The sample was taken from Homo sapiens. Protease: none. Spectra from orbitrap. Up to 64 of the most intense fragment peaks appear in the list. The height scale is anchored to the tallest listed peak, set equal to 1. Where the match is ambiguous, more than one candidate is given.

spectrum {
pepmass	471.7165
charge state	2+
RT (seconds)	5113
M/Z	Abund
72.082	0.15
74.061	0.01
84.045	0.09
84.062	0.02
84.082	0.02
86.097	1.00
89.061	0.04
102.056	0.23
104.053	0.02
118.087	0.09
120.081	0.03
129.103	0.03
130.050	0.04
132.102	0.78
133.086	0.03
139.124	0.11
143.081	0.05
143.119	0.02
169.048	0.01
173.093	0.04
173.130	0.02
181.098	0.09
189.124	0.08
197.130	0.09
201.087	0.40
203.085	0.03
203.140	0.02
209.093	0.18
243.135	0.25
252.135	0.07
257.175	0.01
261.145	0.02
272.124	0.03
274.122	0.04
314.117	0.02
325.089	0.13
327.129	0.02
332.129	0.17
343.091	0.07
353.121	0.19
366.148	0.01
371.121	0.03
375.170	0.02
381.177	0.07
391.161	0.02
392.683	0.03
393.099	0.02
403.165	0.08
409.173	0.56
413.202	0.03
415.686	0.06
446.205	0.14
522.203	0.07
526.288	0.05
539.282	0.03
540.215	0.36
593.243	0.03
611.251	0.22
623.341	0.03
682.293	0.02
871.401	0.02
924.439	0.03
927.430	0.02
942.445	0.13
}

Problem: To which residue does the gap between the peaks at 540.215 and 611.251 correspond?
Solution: The separation is 71.036, consistent with alanine (A) at residue mass 71.037.

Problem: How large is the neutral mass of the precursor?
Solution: In daltons, 941.418, from (m/z − 1.00728) × 2.

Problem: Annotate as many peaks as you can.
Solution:
132.102: y1
261.145: y2
209.093: b2
409.173: b4
540.215: b5
611.251: b6
682.293: b7
243.135: y2-H2O
391.161: b4-H2O
522.203: b5-H2O
593.243: b6-H2O
84.045: a1
181.098: a2
252.135: a3
381.177: a4
143.081: int. AA
173.093: int. AE-CO
201.087: int. AE
203.085: int. MA
272.124: int. AAE
274.122: int. MAA
314.117: int. AEM-H2O
332.129: int. AEM
403.165: int. AEMA
86.097: imm(L/I)
102.056: imm(E)
104.053: imm(M)

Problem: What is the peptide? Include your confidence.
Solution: [Gln->pyro-Glu]-QPAEMAAEL
Confidence: 0.99

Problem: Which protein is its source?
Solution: Pleckstrin homology domain-containing family J member 1 (PLEKHJ1, Q9NW61), residues 14 to 22.

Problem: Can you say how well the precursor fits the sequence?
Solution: Calculated m/z: 471.7155; error: +2.1 ppm.

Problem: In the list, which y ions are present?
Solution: y1 and y2.